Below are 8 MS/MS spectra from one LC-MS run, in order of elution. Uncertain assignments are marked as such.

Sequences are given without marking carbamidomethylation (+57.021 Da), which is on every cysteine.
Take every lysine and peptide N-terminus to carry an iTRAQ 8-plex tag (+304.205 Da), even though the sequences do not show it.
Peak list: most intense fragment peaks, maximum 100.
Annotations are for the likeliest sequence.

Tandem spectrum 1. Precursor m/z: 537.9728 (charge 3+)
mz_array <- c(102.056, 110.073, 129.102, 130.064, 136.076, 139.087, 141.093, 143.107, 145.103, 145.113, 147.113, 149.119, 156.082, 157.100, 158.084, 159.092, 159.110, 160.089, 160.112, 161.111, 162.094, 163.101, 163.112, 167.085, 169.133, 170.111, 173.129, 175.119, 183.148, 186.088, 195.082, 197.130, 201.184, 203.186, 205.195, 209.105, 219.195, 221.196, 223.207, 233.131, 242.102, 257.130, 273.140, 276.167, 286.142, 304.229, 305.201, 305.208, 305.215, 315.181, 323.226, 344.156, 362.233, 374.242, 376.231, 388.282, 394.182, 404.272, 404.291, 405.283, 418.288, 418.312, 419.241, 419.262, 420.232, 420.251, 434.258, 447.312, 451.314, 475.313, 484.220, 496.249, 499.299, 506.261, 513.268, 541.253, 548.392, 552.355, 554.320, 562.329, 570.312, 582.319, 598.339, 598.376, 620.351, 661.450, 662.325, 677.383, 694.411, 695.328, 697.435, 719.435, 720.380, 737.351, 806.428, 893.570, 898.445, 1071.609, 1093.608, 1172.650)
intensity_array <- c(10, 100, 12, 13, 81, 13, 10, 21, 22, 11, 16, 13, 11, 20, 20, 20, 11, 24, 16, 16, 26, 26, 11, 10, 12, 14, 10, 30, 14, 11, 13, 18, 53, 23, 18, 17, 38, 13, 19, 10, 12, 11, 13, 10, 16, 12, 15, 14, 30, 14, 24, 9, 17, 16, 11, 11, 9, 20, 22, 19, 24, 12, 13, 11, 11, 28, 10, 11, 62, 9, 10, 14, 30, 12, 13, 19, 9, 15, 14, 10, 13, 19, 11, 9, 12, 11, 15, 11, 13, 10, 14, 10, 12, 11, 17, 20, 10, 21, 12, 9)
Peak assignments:
| m/z | ion |
|---|---|
| 110.073 | Imm-H |
| 136.076 | Imm-Y |
| 499.299 | y5 |
| 305.215 | cleaved tag |
| 175.119 | y1 |
| 582.319 | b2 |
| 697.435 | y7 |
| 554.320 | a2 |
Likeliest peptide: NYHPVVVPGLGR, 75%; else something else, 25%

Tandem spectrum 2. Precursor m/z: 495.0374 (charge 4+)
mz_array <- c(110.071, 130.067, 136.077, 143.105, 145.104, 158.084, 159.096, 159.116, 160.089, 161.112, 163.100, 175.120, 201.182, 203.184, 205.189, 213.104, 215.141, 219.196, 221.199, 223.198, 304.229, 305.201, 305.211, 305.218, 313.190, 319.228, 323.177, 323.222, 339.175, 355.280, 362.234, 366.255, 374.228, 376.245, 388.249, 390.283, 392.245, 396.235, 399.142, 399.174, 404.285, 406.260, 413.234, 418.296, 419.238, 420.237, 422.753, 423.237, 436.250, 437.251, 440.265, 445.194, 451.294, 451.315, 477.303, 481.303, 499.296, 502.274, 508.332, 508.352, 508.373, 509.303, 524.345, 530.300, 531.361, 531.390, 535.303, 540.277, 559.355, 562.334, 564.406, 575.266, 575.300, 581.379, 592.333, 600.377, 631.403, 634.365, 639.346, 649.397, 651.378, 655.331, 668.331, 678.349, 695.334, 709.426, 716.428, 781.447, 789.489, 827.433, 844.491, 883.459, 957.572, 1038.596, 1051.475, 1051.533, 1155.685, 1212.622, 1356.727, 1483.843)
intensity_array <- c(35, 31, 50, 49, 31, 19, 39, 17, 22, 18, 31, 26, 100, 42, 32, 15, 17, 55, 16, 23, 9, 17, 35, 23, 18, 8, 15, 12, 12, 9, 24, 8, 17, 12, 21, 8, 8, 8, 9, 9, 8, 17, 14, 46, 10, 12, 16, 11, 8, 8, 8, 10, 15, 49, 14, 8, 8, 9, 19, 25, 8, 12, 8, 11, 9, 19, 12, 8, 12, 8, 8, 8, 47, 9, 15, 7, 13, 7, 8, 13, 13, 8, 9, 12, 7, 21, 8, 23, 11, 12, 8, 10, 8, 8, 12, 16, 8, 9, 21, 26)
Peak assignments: no ion series assigned
Likeliest peptide: unidentified

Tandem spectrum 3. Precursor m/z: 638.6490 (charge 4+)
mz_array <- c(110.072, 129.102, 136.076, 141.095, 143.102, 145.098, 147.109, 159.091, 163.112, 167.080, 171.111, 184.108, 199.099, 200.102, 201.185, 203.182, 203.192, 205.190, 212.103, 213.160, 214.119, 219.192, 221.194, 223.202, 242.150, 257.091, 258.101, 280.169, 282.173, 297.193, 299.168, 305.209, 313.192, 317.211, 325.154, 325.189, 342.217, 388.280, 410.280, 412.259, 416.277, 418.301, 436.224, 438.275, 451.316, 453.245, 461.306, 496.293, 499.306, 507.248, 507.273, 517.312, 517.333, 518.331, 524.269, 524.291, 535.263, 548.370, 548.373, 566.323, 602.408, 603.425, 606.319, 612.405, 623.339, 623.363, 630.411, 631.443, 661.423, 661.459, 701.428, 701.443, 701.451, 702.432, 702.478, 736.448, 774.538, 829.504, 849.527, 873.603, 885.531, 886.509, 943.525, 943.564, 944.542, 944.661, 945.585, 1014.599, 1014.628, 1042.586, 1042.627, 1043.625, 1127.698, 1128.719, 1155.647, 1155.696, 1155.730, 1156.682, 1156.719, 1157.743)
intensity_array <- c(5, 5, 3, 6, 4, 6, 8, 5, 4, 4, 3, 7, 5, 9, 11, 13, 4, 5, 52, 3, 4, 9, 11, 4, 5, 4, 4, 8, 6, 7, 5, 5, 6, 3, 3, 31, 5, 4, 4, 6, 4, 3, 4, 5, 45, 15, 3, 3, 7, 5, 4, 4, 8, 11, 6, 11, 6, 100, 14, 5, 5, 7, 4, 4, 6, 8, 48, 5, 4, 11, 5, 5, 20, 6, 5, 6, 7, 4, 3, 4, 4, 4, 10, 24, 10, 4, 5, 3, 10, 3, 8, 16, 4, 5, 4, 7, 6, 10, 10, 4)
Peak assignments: no ion series assigned
Likeliest peptide: unassigned

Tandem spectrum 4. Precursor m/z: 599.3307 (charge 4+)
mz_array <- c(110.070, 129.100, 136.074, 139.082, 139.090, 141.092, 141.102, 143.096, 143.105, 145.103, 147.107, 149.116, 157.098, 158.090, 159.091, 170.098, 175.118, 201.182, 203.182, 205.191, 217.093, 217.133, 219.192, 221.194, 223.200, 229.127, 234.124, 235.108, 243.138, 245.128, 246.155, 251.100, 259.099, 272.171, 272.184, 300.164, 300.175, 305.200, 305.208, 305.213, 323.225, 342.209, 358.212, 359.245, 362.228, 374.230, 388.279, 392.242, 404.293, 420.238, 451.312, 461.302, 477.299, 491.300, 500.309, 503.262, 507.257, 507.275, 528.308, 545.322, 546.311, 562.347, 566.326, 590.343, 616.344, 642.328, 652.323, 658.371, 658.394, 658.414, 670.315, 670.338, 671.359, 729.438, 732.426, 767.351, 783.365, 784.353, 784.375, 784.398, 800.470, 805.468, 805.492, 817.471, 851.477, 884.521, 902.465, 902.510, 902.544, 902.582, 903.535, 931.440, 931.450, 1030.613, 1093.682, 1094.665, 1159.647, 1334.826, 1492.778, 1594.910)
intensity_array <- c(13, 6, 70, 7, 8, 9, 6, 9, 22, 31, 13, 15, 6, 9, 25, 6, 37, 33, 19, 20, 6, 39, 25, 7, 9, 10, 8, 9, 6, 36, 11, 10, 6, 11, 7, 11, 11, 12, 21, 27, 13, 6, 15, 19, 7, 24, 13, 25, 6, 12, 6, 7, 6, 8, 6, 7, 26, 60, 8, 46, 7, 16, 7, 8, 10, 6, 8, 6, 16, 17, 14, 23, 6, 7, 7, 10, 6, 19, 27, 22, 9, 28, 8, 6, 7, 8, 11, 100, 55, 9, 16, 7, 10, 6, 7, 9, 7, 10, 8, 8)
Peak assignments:
| m/z | ion |
|---|---|
| 175.118 | y1 |
| 305.213 | cleaved tag |
| 392.242 | a1 |
| 420.238 | b1 |
| 246.155 | y2 |
| 300.164 | y5-17^2 |
| 229.127 | y2-17 |
| 616.344 | y5 |
| 1094.665 | b4 |
| 158.090 | y1-17 |
| 800.470 | y7 |
| 491.300 | b3^2 |
| 1594.910 | b8 |
| 729.438 | y6 |
| 503.262 | y4 |
| 642.328 | y11-17^2 |
Likeliest peptide: DEKIEELEALLQEAR, 85%; else something else, 15%
Chemical formula: C90[13C]14H176N26[15N]2O35
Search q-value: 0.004
Organism: Felis catus
Residues the ladder does not order: E2-K3, E5-E8, Q12-E13

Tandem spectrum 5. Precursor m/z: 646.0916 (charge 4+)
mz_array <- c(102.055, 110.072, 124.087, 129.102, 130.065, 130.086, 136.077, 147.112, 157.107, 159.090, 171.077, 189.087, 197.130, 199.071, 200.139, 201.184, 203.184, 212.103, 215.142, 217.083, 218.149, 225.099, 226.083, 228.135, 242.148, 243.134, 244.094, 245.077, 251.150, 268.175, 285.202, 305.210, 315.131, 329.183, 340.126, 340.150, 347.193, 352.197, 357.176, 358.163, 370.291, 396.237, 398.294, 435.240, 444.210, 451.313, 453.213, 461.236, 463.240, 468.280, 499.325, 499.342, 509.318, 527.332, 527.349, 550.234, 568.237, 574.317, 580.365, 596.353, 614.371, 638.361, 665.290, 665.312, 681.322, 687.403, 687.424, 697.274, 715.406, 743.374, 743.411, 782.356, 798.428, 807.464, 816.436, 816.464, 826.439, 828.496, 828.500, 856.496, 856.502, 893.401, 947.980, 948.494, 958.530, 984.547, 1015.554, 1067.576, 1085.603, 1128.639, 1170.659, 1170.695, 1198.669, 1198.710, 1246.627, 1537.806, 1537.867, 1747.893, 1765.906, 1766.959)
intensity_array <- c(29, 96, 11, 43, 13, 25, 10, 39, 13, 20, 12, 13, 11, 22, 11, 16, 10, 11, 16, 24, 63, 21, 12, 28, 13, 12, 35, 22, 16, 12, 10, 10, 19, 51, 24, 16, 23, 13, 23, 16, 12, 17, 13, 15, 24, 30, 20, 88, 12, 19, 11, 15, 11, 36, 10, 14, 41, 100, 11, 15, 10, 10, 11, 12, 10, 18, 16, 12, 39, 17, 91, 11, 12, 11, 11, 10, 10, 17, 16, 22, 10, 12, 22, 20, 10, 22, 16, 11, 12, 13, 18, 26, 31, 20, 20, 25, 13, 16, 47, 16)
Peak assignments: no ion series assigned
Likeliest peptide: no reliable match

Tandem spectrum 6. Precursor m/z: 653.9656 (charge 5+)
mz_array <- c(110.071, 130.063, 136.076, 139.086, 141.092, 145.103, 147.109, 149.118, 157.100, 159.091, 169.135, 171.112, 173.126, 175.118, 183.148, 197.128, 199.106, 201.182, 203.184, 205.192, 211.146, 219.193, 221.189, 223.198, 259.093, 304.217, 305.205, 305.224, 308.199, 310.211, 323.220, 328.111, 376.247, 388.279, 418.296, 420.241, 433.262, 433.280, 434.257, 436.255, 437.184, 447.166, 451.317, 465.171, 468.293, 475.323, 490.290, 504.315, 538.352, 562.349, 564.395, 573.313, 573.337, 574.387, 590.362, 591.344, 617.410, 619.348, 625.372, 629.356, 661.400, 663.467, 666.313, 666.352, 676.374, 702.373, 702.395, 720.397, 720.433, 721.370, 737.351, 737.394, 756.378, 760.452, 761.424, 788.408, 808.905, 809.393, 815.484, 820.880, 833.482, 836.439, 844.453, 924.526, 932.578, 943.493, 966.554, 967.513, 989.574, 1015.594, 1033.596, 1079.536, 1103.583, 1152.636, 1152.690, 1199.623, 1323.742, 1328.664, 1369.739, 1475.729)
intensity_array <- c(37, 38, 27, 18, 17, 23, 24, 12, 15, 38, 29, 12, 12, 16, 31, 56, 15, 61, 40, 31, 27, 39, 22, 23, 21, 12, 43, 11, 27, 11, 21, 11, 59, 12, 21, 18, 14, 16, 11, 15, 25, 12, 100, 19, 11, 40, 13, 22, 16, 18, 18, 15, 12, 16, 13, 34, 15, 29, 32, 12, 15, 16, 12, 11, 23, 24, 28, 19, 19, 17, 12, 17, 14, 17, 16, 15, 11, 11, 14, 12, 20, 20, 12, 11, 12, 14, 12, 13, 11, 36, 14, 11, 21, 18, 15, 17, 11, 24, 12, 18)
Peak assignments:
| m/z | ion |
|---|---|
| 451.317 | y1 |
| 376.247 | b1 |
| 159.091 | Imm-W |
| 110.071 | Imm-H |
| 1015.594 | b7-18 |
| 619.348 | b3 |
| 504.315 | int. PPIPV |
| 833.482 | b5 |
| 720.397 | b4 |
| 465.171 | int. PDDH |
| 1152.636 | y7 |
| 538.352 | y2 |
| 1033.596 | b7 |
| 808.905 | y11^2 |
| 328.111 | int. PDD |
| 310.211 | int. IPV |
Likeliest peptide: AGWTIVTPPIPVIPDDHPLWMSSK, 90%
Chemical formula: C139[13C]14H237N35[15N]2O39S
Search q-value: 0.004
Residues the ladder does not order: G2-W3, V6-T7, P8-I13, P14-H17, P18-S22

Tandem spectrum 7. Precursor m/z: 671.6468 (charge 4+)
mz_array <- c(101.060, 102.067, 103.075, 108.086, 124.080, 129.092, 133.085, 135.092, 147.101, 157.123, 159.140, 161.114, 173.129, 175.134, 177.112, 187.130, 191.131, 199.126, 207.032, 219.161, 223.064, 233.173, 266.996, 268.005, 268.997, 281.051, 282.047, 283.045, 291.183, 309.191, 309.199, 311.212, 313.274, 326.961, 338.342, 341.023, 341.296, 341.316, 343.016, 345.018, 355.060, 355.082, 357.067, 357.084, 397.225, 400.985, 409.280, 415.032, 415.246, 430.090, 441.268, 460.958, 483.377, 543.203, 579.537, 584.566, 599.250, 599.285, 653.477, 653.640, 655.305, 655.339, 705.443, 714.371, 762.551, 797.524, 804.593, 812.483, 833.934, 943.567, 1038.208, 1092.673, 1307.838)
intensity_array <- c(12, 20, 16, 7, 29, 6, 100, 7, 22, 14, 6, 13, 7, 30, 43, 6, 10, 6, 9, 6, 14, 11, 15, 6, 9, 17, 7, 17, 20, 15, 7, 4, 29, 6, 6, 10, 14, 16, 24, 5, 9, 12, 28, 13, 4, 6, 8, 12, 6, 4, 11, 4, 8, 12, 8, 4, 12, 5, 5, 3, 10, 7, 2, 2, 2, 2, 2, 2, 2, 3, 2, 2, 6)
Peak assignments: no ion series assigned
Likeliest peptide: no confident match

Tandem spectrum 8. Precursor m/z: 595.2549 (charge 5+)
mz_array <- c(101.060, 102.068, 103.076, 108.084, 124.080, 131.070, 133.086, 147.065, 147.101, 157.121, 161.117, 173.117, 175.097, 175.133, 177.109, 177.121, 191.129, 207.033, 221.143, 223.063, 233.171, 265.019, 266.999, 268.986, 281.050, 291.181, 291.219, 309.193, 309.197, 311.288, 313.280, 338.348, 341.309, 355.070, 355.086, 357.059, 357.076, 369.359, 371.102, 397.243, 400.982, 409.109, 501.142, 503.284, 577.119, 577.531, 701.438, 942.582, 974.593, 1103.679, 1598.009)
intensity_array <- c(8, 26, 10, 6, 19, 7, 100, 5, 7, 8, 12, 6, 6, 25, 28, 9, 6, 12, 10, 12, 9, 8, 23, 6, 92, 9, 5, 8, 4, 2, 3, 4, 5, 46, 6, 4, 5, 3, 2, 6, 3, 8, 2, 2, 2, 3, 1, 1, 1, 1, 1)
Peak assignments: no ion series assigned
Likeliest peptide: unassigned

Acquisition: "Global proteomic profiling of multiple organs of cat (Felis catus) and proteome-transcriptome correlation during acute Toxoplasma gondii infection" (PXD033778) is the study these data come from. Derived from Felis catus. Recorded for this sample: time: 7 days post-infection. The proteins had been digested by trypsin. The mass spectrometer was TripleTOF 5600.